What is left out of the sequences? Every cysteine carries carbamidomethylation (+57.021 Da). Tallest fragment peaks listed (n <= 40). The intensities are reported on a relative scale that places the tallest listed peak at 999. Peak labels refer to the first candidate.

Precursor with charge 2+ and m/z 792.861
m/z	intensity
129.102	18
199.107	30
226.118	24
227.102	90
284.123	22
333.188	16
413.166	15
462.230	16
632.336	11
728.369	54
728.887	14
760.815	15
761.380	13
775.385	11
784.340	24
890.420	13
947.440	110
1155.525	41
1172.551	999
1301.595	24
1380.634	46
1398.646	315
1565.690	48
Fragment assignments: 199.107 internal PE-CO | 226.118 internal PQ | 227.102 internal PE | 284.123 b3 | 333.188 y3 | 413.166 b4 | 462.230 y4 | 632.336 y6 | 761.380 y7 | 784.340 precursor-NH3++ | 890.420 y8 | 947.440 y9 | 1155.525 y11-NH3 | 1172.551 y11 | 1301.595 y12 | 1380.634 y13-H2O | 1398.646 y13
Suggested sequence: DAPEPQGEEAVEGTR
Confidence in the match: 0.99
Mods: none | Calculated monoisotopic mass: 1583.7063 Da | Backbone bonds with an ion: 9 of 14 | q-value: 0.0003 | Organism: Mus musculus | Precursor neutral mass: 1583.707 Da | Order not fixed by the main ion series: D1-A2, P5-Q6, A10-V11, G13-R15

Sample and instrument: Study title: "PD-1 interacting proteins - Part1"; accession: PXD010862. The biological material was derived from Mus musculus. Experimental condition: material: CD4+ effector T cells; extract: Strep-Tactin affinity purification of PD-1 complexes. Protease for the digest: trypsin. The instrument used was Orbitrap Fusion Lumos. Charge deconvolution was applied to those fragments whose charge was readable.